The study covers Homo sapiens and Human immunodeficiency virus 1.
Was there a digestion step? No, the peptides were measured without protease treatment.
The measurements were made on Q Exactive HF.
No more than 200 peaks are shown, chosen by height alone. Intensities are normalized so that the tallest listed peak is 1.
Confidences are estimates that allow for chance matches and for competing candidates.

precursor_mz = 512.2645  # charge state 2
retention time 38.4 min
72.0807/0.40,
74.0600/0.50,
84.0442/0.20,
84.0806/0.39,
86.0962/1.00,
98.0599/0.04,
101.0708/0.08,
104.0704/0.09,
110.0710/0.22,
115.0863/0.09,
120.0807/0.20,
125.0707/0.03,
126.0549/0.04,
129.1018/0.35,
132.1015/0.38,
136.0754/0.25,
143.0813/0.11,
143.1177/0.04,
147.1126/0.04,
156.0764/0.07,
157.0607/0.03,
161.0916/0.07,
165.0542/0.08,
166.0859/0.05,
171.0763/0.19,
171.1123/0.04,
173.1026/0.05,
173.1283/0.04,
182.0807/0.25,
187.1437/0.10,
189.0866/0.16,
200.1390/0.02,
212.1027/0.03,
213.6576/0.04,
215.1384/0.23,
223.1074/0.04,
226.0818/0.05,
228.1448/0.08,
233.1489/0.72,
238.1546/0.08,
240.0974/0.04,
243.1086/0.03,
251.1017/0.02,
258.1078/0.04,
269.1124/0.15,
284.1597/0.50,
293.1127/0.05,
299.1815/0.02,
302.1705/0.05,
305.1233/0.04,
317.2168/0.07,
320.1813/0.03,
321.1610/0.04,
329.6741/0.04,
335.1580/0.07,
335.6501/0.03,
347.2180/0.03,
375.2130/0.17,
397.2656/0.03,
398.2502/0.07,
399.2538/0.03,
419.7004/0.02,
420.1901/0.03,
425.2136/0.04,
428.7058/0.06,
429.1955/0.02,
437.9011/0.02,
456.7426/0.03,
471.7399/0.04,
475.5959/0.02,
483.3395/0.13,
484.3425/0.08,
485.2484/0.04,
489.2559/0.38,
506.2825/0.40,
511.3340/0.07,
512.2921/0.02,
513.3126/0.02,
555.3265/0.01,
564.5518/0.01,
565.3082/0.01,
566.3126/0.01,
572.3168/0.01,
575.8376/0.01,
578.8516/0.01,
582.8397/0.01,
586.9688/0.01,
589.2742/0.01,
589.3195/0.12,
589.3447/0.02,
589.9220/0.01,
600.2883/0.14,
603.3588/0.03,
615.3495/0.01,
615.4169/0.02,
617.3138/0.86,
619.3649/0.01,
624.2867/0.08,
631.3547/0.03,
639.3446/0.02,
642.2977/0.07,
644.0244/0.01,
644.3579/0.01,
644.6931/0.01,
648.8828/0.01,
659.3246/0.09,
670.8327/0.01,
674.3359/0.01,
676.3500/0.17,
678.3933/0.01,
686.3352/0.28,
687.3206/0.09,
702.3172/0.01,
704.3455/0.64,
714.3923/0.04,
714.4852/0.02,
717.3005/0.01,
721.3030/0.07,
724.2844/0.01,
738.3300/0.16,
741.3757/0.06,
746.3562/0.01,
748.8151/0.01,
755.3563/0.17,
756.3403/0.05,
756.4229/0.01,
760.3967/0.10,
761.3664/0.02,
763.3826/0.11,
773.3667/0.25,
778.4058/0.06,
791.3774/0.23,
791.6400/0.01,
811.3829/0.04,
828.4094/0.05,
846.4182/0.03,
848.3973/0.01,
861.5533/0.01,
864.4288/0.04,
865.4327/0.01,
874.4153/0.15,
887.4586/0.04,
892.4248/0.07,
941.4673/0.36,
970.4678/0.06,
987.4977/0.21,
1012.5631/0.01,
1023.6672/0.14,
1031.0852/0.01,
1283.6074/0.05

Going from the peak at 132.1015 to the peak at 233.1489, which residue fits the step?
The gap equals 101.0474 and corresponds to threonine (T), which has a residue mass of 101.0477.

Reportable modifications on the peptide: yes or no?
No modification to report.

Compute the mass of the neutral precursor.
1022.514 Da, obtained as 2 × (m/z − 1.00728).

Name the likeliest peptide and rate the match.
{"RAFNQSSTL": "almost certain"}

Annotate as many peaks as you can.
ion	m/z
y1	132.1015
y2	233.1489
y3	320.1813
b2	228.1448
b3	375.2130
b4	489.2559
b5	617.3138
b6	704.3455
b7	791.3774
b8	892.4248
y2-18	215.1384
y3-18	302.1705
b5-17	600.2883
b6-18	686.3352
b6-17	687.3206
b7-18	773.3667
b8-18	874.4153
a3	347.2180
a5	589.3195
a6	676.3500
a7	763.3826
a8	864.4288
int. ST-28	161.0916
int. ST-18	171.0763
int. ST	189.0866
int. NQ	243.1086
immonium T	74.0600
immonium Q-17	84.0442
immonium L/I	86.0962
immonium Q	101.0708
immonium F	120.0807
a8 M+1	865.4327

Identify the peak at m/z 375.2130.
The ion b3 gives the peak at m/z 375.2130; it corresponds to the first 3 residues (RAF), charge 1+.

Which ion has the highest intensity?
The ion immonium L/I gives the peak at m/z 86.0962; it corresponds to the immonium ion of leucine or isoleucine.

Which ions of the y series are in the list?
y1, y2 and y3.

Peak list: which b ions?
b2, b3, b4, b5, b6, b7 and b8.